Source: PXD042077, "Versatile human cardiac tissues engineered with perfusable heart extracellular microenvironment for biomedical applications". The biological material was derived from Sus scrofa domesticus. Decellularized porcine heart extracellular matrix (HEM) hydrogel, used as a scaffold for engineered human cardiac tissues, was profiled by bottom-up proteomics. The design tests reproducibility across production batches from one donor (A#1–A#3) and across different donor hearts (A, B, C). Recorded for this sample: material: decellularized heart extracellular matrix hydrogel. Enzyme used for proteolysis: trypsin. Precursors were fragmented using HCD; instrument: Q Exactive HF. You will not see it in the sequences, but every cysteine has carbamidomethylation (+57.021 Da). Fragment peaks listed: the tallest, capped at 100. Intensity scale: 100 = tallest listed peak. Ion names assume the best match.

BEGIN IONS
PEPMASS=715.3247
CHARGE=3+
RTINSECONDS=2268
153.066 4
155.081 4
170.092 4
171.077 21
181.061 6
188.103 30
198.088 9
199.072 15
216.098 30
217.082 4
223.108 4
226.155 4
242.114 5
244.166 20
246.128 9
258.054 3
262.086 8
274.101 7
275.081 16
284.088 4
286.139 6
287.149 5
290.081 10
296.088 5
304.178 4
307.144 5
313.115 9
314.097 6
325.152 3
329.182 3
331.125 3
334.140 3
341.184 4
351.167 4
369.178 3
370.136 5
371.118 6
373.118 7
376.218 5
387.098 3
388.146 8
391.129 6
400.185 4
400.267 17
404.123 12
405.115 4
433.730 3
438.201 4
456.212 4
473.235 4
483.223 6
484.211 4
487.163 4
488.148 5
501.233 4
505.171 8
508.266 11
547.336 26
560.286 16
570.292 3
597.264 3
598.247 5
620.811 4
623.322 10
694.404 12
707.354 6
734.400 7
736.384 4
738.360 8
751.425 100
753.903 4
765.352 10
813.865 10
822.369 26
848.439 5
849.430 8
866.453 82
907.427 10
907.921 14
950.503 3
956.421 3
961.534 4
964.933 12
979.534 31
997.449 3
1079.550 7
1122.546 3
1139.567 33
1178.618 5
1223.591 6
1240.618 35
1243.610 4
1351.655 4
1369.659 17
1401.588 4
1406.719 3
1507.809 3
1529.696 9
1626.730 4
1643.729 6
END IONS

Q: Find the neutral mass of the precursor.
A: It comes to 2142.952 Da, via (m/z − 1.00728) × 3.

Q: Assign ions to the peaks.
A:
  244.166 y2 +PK
  400.267 y3 +R
  547.336 y4 +F
  694.404 y5 +F
  751.425 y6 +G
  376.218 y6 2+
  866.453 y7 +D
  433.730 y7 2+
  979.534 y8 +I
  1139.567 y9 +C
  570.292 y9 2+
  1240.618 y10 +T
  620.811 y10 2+
  1369.659 y11 +E
  1529.696 y12 +C
  765.352 y12 2+
  1643.729 y13 +N
  822.369 y13 2+
  907.427 y15 2+ +GI
  964.933 y16 2+ +D
  216.098 b2 +NT
  331.125 b3 +D
  388.146 b4 +G
  501.233 b5 +I
  226.155 y2-H2O
  734.400 y6-NH3
  848.439 y7-H2O
  849.430 y7-NH3
  961.534 y8-H2O
  1122.546 y9-NH3
  1223.591 y10-NH3
  1351.655 y11-H2O
  956.421 y16-NH3 2+
  198.088 b2-H2O
  199.072 b2-NH3
  313.115 b3-H2O
  314.097 b3-NH3
  370.136 b4-H2O
  371.118 b4-NH3
  483.223 b5-H2O
  597.264 b6-H2O
  598.247 b6-NH3
  188.103 a2
  473.235 a5
  217.082 internal TD
  262.086 internal TC
  275.081 internal NC
  286.139 internal DGI
  290.081 internal CE
  304.178 internal FR
  373.118 internal CET-H2O
  391.129 internal CET
  400.185 internal DGIN
  404.123 internal NCE
  505.171 internal NCET
  508.266 internal GFFR
  907.921 y15 2+ 13C

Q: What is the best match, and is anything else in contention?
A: NTDGINCETCIDGFFRPK
How sure: secure, 99%